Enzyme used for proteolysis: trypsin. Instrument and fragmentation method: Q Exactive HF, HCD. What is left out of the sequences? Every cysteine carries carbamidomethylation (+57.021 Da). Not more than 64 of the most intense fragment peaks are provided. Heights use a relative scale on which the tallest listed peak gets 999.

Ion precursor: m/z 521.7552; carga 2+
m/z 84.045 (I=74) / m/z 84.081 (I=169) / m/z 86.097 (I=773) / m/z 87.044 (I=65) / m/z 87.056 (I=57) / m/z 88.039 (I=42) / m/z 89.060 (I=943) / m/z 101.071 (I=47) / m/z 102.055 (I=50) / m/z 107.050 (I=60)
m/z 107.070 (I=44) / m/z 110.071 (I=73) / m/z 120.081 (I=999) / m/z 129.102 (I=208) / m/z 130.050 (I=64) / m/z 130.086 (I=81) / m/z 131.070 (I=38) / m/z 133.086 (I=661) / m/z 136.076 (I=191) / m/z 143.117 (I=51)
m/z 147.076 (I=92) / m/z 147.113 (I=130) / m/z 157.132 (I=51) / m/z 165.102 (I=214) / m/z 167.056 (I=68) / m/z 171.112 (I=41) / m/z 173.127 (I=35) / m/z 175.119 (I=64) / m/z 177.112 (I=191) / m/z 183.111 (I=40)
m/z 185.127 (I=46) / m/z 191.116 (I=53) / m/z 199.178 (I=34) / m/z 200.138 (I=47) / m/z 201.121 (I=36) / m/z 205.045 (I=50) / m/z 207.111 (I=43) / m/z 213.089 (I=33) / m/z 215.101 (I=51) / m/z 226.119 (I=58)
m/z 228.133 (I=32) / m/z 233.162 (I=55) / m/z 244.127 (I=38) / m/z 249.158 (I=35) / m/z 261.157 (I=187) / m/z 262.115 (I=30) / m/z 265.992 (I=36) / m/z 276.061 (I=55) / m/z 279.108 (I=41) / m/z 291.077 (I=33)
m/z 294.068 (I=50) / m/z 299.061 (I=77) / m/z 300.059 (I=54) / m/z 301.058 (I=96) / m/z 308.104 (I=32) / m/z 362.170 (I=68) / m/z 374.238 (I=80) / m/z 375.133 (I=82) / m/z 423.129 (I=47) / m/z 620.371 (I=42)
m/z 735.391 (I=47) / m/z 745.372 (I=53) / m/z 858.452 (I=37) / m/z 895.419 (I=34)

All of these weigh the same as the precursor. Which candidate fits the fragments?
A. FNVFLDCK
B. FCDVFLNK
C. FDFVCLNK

FCDVFLNK, candidate B. Count the b and y ions that match: 3 for A, 8 for B and 4 for C.

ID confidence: secure
Matched peaks:
147.113 y1+ +K
261.157 y2+ +N
374.238 y3+ +L
620.371 y5+ +VF
735.391 y6+ +D
895.419 y7+ +C
308.104 b2+ +FC
423.129 b3+ +D
129.102 y1-H2O+
130.086 y1-NH3+
244.127 y2-NH3+
362.170 DVF internal
84.081 K-NH3 immonium
86.097 L/I immonium
87.056 N immonium
88.039 D immonium
120.081 F immonium